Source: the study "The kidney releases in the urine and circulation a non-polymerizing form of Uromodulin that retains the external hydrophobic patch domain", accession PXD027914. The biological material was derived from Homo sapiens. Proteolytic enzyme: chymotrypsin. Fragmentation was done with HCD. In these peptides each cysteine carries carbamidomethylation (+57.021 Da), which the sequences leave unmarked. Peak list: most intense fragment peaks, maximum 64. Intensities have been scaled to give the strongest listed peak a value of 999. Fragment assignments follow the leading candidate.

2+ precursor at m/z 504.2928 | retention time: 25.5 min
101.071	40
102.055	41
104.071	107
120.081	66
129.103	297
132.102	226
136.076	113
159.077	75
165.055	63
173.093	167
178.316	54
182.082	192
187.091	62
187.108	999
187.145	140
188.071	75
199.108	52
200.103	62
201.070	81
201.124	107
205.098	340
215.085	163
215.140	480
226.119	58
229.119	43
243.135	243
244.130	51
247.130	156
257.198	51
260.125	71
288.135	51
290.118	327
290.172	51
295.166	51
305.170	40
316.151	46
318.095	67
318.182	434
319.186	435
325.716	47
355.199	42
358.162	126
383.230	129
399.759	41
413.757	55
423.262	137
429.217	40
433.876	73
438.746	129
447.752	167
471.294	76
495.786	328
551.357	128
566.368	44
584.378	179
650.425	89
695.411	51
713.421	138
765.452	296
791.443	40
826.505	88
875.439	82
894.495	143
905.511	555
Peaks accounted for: 215.140 [a2], 765.452 [y6], 243.135 [b2], 182.082 [y1], 447.752 [y7²⁺], 894.495 [y7], 713.421 [b6], 423.262 [y3], 438.746 [y7-H2O²⁺], 383.230 [y6²⁺], 551.357 [y4], 358.162 [b3], 136.076 [immonium Y], 650.425 [y5], 826.505 [b7], 471.294 [internal DVKK], 413.757 [b7²⁺], 695.411 [b6-H2O], 295.166 [y2], 325.716 [y5²⁺], 102.055 [immonium E]
Proposed peptide: LEDVKKLY (very strong)
Modifications: none
Elemental formula: C47H78N10O14
Theoretical neutral mass: 1006.5699 Da
Cleavages seen: 7 of 7
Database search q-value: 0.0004
Protein: Alpha-1-antitrypsin (SERPINA1, P01009)
Position in protein: 155-162
Neutral mass: 1006.571 Da